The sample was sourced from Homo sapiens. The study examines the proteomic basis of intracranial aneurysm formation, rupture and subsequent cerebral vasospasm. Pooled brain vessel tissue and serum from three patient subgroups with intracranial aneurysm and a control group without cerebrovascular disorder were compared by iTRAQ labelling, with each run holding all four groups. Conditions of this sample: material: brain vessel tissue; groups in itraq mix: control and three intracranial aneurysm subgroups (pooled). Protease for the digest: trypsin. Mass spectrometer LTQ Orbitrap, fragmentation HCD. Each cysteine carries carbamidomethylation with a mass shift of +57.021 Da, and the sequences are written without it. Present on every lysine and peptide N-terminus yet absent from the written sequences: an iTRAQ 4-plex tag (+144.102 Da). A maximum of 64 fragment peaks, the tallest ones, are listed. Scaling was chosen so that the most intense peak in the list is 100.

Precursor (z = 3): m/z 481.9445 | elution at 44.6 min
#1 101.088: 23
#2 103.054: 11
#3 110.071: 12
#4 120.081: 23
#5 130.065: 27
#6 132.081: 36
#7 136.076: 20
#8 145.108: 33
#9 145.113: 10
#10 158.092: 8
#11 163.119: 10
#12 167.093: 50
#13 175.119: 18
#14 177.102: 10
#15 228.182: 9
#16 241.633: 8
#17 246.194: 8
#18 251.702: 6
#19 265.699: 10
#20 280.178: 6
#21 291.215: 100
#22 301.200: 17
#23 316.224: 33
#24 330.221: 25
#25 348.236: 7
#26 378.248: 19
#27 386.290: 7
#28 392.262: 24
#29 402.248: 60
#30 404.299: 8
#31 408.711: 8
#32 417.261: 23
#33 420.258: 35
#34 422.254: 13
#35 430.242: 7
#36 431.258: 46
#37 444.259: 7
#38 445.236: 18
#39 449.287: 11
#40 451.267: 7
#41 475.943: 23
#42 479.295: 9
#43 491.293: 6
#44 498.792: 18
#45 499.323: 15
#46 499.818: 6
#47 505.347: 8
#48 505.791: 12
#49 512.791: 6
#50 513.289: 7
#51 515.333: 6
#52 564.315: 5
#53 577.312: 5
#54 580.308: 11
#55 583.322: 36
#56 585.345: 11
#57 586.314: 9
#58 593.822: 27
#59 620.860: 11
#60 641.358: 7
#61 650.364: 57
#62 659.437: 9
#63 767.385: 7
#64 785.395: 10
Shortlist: {"IKEW[+15.9949]YEK": "90%"}
Mods: oxidation on W4 | Formula: C60[13C]9H106N13[15N]3O17 | Theoretical neutral mass: 1442.8135 Da | Matched intensity: 42% | Bonds covered: 6 of 6 | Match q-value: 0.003 | Organism: Homo sapiens
Marked peaks: y_1 (291.215) | y_2 (420.258) | y_3 (583.322) | y_4 (785.395) | y_6++ (593.822) | b_2++ (265.699) | b_3 (659.437) | b_3++ (330.221) | b_4++ (431.258) | b_5++ (512.791) | b_6++ (577.312) | y_2-H2O (402.248) | y_4-H2O (767.385) | b_4-H2O++ (422.254) | parent-H2O+++ (475.943) | imm Y (136.076) | tag ion (145.108) | b_5++ isotope (513.289)